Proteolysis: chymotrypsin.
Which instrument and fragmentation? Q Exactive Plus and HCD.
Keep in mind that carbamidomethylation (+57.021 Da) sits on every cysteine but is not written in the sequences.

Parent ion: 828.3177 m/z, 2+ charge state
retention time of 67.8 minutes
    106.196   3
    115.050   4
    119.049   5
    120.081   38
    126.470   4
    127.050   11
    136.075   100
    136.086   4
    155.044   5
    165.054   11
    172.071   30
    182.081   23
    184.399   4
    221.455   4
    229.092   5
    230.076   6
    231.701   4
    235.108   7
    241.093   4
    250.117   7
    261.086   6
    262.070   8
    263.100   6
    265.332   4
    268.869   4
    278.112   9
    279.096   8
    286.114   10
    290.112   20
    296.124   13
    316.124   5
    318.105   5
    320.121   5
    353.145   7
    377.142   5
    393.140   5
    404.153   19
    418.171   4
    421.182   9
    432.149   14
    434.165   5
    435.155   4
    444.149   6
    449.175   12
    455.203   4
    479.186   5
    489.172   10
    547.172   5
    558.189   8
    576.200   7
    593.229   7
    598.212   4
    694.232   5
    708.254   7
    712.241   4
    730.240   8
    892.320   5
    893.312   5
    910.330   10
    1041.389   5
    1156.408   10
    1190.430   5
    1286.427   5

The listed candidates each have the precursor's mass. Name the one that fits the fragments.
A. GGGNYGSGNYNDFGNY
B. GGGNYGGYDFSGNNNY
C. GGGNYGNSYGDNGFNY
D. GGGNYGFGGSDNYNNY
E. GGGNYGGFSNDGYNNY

Choice A, GGGNYGSGNYNDFGNY. Matching the b and y ions to the spectrum gives 9 for A, 6 for B, 7 for C, 6 for D and 6 for E.

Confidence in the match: high
Peaks accounted for: y1 at 182.081, y2 at 296.124, y3 at 353.145, b2 at 115.050, b3 at 172.071, b4 at 286.114, b5 at 449.175, b7 at 593.229, b11 at 1041.389, y2-H2O at 278.112, y2-NH3 at 279.096, y5-NH3 at 598.212, y11-NH3 at 1190.430, b5-NH3 at 432.149, b6-NH3 at 489.172, b7-NH3 at 576.200, b10-NH3 at 910.330, a5 at 421.182, internal GGN at 229.092, internal ND at 230.076, internal DF-CO at 235.108, internal DF at 263.100, internal GSGN at 316.124, internal DFG at 320.121, internal NDF at 377.142, internal YND at 393.140, internal NDFG at 434.165, imm. F at 120.081, imm. Y at 136.075